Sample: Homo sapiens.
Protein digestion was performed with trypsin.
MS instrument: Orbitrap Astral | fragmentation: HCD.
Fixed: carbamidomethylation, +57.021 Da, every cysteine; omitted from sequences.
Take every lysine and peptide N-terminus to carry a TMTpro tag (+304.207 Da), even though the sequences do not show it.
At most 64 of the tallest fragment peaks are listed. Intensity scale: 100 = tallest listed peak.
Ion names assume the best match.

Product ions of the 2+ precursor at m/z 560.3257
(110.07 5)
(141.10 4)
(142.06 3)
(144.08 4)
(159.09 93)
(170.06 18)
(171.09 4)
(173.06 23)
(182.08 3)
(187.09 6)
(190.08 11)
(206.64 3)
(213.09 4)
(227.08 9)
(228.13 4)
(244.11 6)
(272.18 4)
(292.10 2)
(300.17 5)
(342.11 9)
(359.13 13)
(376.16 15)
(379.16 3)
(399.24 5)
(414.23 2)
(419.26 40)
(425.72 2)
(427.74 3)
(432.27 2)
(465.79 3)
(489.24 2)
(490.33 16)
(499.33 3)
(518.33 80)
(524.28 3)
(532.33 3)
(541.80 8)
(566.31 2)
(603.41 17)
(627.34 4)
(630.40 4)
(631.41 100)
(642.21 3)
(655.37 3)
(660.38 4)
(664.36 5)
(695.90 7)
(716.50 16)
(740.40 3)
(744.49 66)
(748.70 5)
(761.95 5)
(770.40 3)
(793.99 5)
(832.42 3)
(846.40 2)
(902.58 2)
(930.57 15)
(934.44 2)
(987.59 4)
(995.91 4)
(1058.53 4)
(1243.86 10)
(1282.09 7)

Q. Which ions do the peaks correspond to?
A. 190.08 -> y2, 376.16 -> y3, 489.24 -> y4, 419.26 -> b1, 518.33 -> b2, 631.41 -> b3, 744.49 -> b4, 930.57 -> b5, 987.59 -> b6, 173.06 -> y2-NH3, 359.13 -> y3-NH3, 490.33 -> a2, 603.41 -> a3, 716.50 -> a4, 902.58 -> a5, 244.11 -> internal-WG, 272.18 -> internal-IW-CO, 300.17 -> internal-IW, 159.09 -> immonium W

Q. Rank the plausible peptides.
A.
1. NVIIWGN (95%)